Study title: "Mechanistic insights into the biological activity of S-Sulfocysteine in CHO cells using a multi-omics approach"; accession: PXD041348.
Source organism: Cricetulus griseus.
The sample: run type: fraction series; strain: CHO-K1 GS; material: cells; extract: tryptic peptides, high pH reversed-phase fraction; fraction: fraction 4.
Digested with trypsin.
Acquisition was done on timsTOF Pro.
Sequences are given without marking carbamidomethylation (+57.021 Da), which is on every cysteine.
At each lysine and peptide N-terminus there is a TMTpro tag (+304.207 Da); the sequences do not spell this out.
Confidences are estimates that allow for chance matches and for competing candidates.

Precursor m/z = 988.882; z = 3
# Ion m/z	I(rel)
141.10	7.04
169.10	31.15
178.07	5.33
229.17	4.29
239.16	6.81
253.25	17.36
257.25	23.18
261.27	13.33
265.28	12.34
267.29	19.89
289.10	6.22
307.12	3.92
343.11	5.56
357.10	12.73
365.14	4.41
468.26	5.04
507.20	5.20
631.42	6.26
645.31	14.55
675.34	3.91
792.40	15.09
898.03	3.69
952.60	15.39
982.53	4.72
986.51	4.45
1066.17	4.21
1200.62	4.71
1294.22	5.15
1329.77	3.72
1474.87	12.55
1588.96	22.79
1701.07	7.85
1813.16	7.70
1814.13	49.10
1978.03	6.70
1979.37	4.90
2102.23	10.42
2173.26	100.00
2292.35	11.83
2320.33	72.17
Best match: NTKPPLSQLLICQAFPAVAQC
Match probability: 0.85
Also possible: none
Chemical formula: C120[13C]14H220N30[15N]4O36S2
Monoisotopic mass: 2963.6222 Da
Intensity explained: 57%
Measured neutral mass: 2963.624 Da
Specificity: one end was not made by the enzyme
Residues whose order the peaks leave open: N1-K3, P4-Q8, C12-Q13, P16-A19, Q20-C21
Peak assignments: 2173.26 = b14; 2320.33 = b15; 1814.13 = b11; 169.10 = int. PA; 952.60 = b3; 645.31 = y6; 1474.87 = b8; 2102.23 = b13; 1701.07 = b10; 141.10 = int. PA-CO; 289.10 = y2-H2O; 1329.77 = b19(2+)